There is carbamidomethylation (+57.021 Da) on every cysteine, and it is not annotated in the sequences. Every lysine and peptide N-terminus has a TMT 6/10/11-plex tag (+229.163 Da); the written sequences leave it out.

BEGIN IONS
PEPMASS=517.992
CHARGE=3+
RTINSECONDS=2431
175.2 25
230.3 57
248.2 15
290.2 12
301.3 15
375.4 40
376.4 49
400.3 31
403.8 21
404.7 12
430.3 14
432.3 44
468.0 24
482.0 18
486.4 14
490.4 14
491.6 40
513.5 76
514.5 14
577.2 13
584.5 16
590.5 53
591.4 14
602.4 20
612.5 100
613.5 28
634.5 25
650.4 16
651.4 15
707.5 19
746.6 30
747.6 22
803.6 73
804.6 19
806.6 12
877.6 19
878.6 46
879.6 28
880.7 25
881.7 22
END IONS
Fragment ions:
- b5^2, 375.4
- y1, 376.4
- b2, 400.3
- b6^2, 403.8
- b7^2, 432.3
- b8^2, 482.0
- y2, 491.6
- b3, 513.5
- b3 M+1, 514.5
- y9^2, 577.2
- a4, 584.5
- y3, 590.5
- y3 M+1, 591.4
- b4, 612.5
- b4 M+1, 613.5
- y5, 746.6
- y6, 803.6
- y6 M+1, 804.6
- b6, 806.6
Sequences that fit:
1) GILVHGGVVDK	confident
Chemical formula: C65[13C]8H124N16[15N]2O18
Monoisotopic mass: 1550.9550 Da
Intensity explained: 60%
Bond coverage: 9 of 10
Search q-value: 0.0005
Organism: Homo sapiens
Observed mass: 1550.954 Da
Order taken from the database: G1-I2

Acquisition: The sample was prepared from Homo sapiens. Peptides were generated by digestion with trypsin. The peptide ions were fragmented by HCD; the mass spectrometer was Orbitrap Fusion. The fragment scans are low resolution (about ±0.5 m/z).